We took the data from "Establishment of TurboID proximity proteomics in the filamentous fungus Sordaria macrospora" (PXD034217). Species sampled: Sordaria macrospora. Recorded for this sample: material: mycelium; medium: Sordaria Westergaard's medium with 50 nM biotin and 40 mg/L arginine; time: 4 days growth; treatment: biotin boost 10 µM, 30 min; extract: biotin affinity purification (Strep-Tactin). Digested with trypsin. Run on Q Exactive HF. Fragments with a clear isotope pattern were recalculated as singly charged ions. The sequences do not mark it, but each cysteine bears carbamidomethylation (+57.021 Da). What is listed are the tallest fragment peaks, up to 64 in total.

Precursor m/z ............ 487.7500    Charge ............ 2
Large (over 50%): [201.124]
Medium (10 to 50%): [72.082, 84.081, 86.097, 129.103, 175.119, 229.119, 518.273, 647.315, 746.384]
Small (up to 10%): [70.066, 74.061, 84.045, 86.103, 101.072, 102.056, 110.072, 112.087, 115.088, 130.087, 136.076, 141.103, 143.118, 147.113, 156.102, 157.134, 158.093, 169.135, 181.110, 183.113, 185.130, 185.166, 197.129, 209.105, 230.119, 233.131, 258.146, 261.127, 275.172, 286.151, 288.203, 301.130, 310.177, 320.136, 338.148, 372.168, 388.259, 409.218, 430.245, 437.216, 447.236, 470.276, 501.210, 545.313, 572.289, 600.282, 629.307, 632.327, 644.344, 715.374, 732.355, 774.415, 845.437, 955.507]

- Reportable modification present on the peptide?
  No.

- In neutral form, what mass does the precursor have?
  Neutral mass: 973.485 Da; formula: (m/z − 1.00728) × 2.

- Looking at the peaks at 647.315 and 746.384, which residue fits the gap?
  gap=99.069; residue=valine (V); residue mass=99.068

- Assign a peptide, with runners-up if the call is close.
  DIVEAHYK
Confidence: 99%

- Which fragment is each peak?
  147.113 (y_1); 310.177 (y_2); 447.236 (y_3); 518.273 (y_4); 647.315 (y_5); 746.384 (y_6); 229.119 (b_2); 129.103 (y_1-H2O); 130.087 (y_1-NH3); 629.307 (y_5-H2O); 201.124 (a_2); 181.110 (internal AH-CO); 209.105 (internal AH); 301.130 (internal HY); 320.136 (internal EAH-H2O); 338.148 (internal EAH); 372.168 (internal AHY); 437.216 (internal VEAH); 501.210 (internal EAHY); 72.082 (imm. V); 84.045 (imm. E-H2O); 84.081 (imm. K-NH3); 86.097 (imm. L/I); 102.056 (imm. E); 110.072 (imm. H); 136.076 (imm. Y)

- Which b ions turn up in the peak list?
  b2.